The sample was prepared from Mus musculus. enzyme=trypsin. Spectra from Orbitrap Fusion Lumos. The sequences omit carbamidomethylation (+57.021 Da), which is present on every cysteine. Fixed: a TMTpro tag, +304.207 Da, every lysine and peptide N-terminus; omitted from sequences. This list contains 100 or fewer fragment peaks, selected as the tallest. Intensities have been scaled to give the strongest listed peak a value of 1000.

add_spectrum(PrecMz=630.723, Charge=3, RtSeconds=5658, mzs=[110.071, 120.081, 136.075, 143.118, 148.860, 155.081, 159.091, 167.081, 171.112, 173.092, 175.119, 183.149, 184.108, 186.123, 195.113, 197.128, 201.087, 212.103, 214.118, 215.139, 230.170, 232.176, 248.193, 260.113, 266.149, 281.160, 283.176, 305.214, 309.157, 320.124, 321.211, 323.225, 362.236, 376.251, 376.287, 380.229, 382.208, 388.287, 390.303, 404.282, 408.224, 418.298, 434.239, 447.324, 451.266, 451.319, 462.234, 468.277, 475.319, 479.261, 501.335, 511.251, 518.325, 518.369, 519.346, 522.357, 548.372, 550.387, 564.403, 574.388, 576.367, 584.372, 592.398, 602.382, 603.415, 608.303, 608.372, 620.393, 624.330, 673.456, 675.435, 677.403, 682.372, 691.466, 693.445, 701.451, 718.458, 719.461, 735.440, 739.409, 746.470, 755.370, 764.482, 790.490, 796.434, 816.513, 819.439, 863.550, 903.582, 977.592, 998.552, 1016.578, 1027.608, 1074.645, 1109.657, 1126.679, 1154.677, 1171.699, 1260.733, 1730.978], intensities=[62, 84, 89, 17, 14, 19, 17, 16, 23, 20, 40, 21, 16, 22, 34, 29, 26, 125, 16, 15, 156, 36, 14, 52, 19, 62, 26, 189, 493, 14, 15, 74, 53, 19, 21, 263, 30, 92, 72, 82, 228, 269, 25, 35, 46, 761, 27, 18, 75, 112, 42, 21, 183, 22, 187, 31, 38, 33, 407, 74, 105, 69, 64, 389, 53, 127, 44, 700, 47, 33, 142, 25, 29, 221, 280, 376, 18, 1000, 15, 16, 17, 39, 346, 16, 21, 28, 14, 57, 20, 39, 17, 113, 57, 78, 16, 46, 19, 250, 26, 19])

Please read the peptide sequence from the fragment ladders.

Given a precursor m/z of 630.723 and a charge of 3+, the neutral mass equals 1889.147 Da.

y series, C-terminal residue first, counted from water plus a proton (19.018):
y1 451.319: +432.301 = K(+304.21)
y2 564.403: +113.084 = L/I
y3 693.445: +129.042 = E
y4 764.482: +71.037 = A
y5 863.550: +99.068 = V
y6 977.592: +114.042 = N
y7 1074.645: +97.053 = P
y8 1171.699: +97.054 = P
What remains between the final y ion and the whole peptide (MH+)? 718.46 = a gap of unknown composition

For the b series, read from the N-terminus and start from a proton (1.007):
b1 418.298: +417.291 = L/I with the terminal +304.21
b2 519.346: +101.048 = T
b3 620.393: +101.047 = T
b4 719.461: +99.068 = V
b5 816.513: +97.052 = P
b7 1027.608: +211.095 = a gap, perhaps N + P
b8 1126.679: +99.071 = V

The matching peptide is LTTVPPNVAELK; 1889.148 Da is its calculated mass. Telling L from I takes more than these masses.

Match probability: 99%
Peak labels:
  143.118 internal VA-CO
  171.112 internal VA
  173.092 internal AE-CO
  184.108 internal PN-CO
  186.123 internal NV-CO
  195.113 internal PP
  197.128 internal VP
  201.087 internal AE
  212.103 internal PN
  214.118 internal NV
  305.214 tag ion
  309.157 internal PPN
  382.208 internal PNVA
  390.303 a1
  408.224 internal VPPN
  418.298 b1
  451.319 y1
  479.261 internal PPNVA
  501.335 b2-H2O
  511.251 internal PNVAE
  519.346 b2
  564.403 y2
  592.398 a3
  602.382 b3-H2O
  608.303 internal PPNVAE
  620.393 b3
  624.330 internal PNVAEL
  675.435 y3-H2O
  677.403 y10-H2O++
  691.466 a4
  693.445 y3
  701.451 b4-H2O
  719.461 b4
  746.470 y4-H2O
  764.482 y4
  816.513 b5
  863.550 y5
  977.592 y6
  1027.608 b7
  1074.645 y7
  1109.657 b8-NH3
  1126.679 b8
  1154.677 y8-NH3
  1171.699 y8